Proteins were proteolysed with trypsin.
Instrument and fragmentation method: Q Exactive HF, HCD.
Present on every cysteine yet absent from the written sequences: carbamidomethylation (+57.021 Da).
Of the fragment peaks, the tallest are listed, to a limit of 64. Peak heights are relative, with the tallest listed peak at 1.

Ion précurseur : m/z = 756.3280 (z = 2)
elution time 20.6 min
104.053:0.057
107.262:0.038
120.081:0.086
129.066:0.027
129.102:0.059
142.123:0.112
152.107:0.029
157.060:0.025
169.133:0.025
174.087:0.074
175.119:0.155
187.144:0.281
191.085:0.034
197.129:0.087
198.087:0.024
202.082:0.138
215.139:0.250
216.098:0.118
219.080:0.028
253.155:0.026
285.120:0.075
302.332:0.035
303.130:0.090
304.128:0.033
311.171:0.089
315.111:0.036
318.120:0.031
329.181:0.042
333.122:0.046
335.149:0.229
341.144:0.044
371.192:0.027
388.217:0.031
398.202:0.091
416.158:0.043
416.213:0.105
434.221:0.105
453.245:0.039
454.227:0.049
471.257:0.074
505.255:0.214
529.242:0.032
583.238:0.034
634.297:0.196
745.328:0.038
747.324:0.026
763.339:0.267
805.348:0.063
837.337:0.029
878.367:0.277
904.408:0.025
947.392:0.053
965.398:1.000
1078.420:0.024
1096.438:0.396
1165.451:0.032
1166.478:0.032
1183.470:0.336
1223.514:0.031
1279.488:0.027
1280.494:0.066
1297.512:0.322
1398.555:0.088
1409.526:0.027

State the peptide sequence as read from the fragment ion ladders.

The precursor m/z of 756.3280 at charge 2+ translates to a neutral mass of 1510.641 Da.

Reading the y ions from the C-terminus, with water plus a proton (19.018) as the start:
y1 175.119: +156.101 = R
y2 335.149: +160.030 = C(+57.02)
y3 434.221: +99.072 = V
y4 505.255: +71.034 = A
y6 763.339: +258.084 = tentatively E + E
y8 965.398: +202.059 = a gap, perhaps A + M, or D + S
y9 1096.438: +131.040 = M
y10 1183.470: +87.032 = S
y11 1297.512: +114.042 = N
y12 1398.555: +101.043 = T
Remainder from the last y ion to MH+: 113.09 = L/I

For the b series, read from the N-terminus and start from a proton (1.007):
b2 215.139: +214.132 = a gap, perhaps L/I + T
b3 329.181: +114.042 = N
b4 416.213: +87.032 = S

So far the sequence reads LTNSM[gap 202.059][gap 258.084]AVCR, with masses in place of the unread parts. Mass does not tell L from I, so L stands for either.

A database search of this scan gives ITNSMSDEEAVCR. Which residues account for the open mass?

202.059 = SD (calculated 202.059)
258.084 = EE (calculated 258.085)
The peptide's calculated mass is 1510.639 Da.

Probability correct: 99%
Assignments: imm. M at 104.053, int NS-CO at 174.087, y(1) at 175.119, a(2) at 187.144, int SM-CO at 191.085, b(2)-H2O at 197.129, int TN-H2O at 198.087, int NS at 202.082, b(2) at 215.139, int TN at 216.098, int SM at 219.080, int TNS-H2O at 285.120, int TNS at 303.130, b(3)-H2O at 311.171, int NSM-H2O at 315.111, y(2)-NH3 at 318.120, b(3) at 329.181, int NSM at 333.122, y(2) at 335.149, a(4) at 388.217, b(4)-H2O at 398.202, b(4) at 416.213, y(3) at 434.221, y(4) at 505.255, b(5)-H2O at 529.242, y(10)-H2O²⁺ at 583.238, y(6)-H2O at 745.328, p-H2O²⁺ at 747.324, y(6) at 763.339, y(8)-H2O at 947.392, y(8) at 965.398, y(9) at 1096.438, y(10)-H2O at 1165.451, y(10) at 1183.470, y(11)-NH3 at 1280.494, y(11) at 1297.512, y(12) at 1398.555